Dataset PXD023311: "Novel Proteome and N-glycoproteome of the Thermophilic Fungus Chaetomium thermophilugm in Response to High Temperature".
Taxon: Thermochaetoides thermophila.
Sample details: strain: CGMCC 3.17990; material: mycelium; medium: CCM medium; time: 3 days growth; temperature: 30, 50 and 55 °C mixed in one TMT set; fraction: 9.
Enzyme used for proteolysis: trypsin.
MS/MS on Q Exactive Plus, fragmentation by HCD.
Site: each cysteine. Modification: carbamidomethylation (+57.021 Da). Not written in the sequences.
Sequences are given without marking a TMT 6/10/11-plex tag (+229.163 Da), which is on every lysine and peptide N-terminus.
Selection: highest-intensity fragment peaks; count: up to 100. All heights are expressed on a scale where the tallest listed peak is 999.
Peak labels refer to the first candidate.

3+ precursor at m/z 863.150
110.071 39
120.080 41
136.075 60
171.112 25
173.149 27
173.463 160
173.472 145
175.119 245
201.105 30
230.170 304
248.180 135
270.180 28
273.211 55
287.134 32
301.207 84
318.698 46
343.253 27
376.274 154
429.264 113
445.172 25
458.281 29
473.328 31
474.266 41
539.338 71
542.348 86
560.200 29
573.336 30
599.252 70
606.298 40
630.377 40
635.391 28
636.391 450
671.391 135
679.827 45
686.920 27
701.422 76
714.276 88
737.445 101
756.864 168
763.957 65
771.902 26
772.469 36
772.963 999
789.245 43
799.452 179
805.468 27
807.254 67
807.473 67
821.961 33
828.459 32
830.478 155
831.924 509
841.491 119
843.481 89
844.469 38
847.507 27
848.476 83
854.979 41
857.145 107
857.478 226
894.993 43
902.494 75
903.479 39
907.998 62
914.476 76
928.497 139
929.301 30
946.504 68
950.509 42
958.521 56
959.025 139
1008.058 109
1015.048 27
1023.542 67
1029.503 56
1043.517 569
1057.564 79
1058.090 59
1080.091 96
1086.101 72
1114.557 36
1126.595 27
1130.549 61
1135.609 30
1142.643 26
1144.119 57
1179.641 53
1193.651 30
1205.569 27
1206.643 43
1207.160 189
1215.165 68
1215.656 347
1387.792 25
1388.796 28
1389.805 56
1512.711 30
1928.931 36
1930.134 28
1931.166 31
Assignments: y1 +R at 175.119; y4 +GLE at 474.266; y5 +V at 573.336; y8 +ETV at 902.494; y9²⁺ +K at 630.377; y10²⁺ +L at 686.920; y11²⁺ +T at 737.445; y12²⁺ +A at 772.963; y13²⁺ +N[Deamidated] at 830.478; y14²⁺ +E at 894.993; y15²⁺ +Q at 959.025; y16²⁺ +E at 1023.542; y17²⁺ +L at 1080.091; y18²⁺ +Q at 1144.119; b1 +A at 301.207; b2 +Q at 429.264; b3 +L at 542.348; b4 +E at 671.391; b5 +Q at 799.452; b6 +E at 928.497; b7 +N[Deamidated] at 1043.517; b8 +A at 1114.557; b11²⁺ +TLK at 843.481; b12²⁺ +E at 907.998; b13²⁺ +T at 958.521; b14²⁺ +V at 1008.058; b16²⁺ +VG at 1086.101; b17²⁺ +L at 1142.643; b18²⁺ +E at 1207.160; y2-NH3 at 287.134; y12-H2O²⁺ at 763.957; y13-NH3²⁺ at 821.961; y15-NH3²⁺ at 950.509; y18-NH3²⁺ at 1135.609; a1 at 273.211; precursor-H2O³⁺ at 857.145; precursor-NH3³⁺ at 857.478; int. GL at 171.112; int. VGL at 270.180; intact tag at 230.170
Best candidate: AQLEQEN[Deamidated]ATLKETVVGLER [0.99]
Modified residues: deamidation on N7; Theoretical neutral mass: 2586.4270 Da; Bond coverage: 18 of 18; Source protein: Putative microtubule binding protein (CTHT_0022150, G0S410); Stretches of unproven order: none